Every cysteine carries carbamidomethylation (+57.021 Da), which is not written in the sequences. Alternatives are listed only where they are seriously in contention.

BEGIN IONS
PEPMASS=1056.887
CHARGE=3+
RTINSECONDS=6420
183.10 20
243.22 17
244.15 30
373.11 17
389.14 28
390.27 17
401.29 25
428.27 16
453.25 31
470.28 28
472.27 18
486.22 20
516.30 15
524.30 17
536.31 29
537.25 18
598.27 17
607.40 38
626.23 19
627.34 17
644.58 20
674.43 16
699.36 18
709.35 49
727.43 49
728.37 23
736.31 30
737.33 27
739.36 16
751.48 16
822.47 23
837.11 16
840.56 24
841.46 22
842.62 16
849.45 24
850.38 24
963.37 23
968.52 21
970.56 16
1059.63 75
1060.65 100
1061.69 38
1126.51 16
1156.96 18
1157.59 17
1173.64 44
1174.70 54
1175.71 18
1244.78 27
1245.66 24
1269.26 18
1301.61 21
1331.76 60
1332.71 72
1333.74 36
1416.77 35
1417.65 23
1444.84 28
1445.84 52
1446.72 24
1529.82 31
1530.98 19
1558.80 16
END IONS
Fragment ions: none made
Candidate: no peptide assigned
Neutral mass: 3167.639 Da

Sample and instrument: organism=Homo sapiens. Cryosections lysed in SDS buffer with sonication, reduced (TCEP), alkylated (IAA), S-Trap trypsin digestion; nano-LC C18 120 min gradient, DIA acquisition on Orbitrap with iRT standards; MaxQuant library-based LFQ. Cleaved with trypsin. Spectra from Orbitrap Fusion Lumos, fragmentation method HCD. The fragment scans are low resolution (about ±0.5 m/z).